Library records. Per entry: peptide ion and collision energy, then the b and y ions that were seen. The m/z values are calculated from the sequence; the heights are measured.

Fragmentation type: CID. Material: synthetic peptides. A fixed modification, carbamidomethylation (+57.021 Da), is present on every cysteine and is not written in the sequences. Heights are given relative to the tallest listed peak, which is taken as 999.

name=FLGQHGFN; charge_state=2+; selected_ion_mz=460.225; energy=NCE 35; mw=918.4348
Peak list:
- 133.061=30 [y1]
- 261.160=280 [b2]
- 280.129=20 [y2]
- 318.181=20 [b3]
- 330.148=30 [y6++]
- 337.151=40 [y3]
- 386.690=100 [y7++]
- 394.198=20 [b7++]
- 446.240=40 [b4]
- 474.210=40 [y4]
- 583.299=40 [b5]
- 602.268=20 [y5]
- 640.320=50 [b6]
- 659.290=999 [y6]
- 772.374=50 [y7]
- 787.389=220 [b7]

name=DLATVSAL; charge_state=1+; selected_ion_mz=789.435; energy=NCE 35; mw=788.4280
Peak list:
- 389.239=70 [y4]
- 401.203=139 [b4]
- 490.287=163 [y5]
- 500.271=349 [b5]
- 561.324=116 [y6]
- 587.304=465 [b6]
- 658.341=999 [b7]
- 674.408=46 [y7]

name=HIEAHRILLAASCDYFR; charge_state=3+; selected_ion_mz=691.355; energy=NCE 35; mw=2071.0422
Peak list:
- 251.150=90 [b2]
- 372.699=30 [b6++]
- 380.193=10 [b3]
- 429.241=60 [b7++]
- 451.230=20 [b4]
- 485.251=200 [y3]
- 542.325=130 [b9++]
- 577.843=140 [b10++]
- 588.289=20 [b5]
- 600.278=50 [y4]
- 608.295=10 [y10++]
- 613.362=90 [b11++]
- 656.878=60 [b12++]
- 664.837=110 [y11++]
- 736.893=10 [b13++]
- 742.888=20 [y12++]
- 744.390=20 [b6]
- 760.308=40 [y5]
- 794.407=120 [b14++]
- 811.417=80 [y13++]
- 847.340=210 [y6]
- 857.474=20 [b7]
- 875.938=30 [b15++]
- 911.457=999 [y15++]
- 918.377=100 [y7]
- 949.473=40 [b16++]
- 967.999=220 [y16++]
- 970.558=20 [b8]
- 989.415=60 [y8]
- 1083.642=20 [b9]
- 1102.499=40 [y9]
- 1215.583=20 [y10]

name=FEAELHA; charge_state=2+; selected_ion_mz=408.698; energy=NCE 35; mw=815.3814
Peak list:
- 227.114=180 [y2]
- 277.118=609 [b2]
- 340.198=60 [y3]
- 348.155=50 [b3]
- 364.174=160 [b6++]
- 469.241=50 [y4]
- 477.198=30 [b4]
- 540.278=999 [y5]
- 590.282=150 [b5]
- 669.320=60 [y6]